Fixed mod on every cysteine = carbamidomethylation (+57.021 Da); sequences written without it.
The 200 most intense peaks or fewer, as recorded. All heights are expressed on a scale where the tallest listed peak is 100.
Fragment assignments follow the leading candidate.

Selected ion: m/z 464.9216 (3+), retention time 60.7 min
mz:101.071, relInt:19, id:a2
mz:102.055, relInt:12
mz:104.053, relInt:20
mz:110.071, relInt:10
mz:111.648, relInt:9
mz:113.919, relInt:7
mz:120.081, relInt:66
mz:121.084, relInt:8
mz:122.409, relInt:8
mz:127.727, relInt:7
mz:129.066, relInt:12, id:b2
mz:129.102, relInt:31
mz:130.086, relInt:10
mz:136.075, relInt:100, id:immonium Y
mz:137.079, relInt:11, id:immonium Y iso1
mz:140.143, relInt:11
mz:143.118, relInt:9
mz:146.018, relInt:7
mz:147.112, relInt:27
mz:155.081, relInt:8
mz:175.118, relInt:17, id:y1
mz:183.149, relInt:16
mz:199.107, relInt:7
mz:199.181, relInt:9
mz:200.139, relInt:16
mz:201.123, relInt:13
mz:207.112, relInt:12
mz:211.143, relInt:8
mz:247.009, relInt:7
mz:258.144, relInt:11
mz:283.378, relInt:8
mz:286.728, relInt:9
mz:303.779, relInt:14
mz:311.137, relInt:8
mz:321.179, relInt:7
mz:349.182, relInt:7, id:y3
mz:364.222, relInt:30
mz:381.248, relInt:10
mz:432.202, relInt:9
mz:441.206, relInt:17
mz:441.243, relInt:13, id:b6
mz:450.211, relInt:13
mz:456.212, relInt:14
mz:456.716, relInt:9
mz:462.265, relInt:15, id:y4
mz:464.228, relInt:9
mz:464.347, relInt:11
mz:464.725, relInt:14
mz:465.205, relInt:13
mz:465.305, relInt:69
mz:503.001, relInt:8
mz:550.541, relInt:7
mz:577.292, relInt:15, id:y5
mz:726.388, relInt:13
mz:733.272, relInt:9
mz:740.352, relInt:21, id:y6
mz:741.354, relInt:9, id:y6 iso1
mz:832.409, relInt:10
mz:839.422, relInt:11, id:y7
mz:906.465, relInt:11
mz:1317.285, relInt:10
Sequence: GAAGALLVYDISSR [99%]
Mods: none
Elemental formula: C61H101N17O20
Monoisotopic mass: 1391.7409 Da
Error: +1.5 ppm
Bond coverage: 8 of 13
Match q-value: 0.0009
Observed mass: 1391.743 Da

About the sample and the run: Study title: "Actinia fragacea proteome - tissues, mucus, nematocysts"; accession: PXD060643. The biological material was derived from Actinia fragacea. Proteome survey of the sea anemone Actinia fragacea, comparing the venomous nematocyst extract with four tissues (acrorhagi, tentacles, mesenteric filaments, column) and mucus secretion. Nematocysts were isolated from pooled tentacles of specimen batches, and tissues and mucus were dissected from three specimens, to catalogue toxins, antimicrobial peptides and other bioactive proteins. Experimental condition: material: nematocysts; extract: SDT buffer protein extract, trypsin digest. The protease here was trypsin. Spectra were acquired on Q Exactive HF.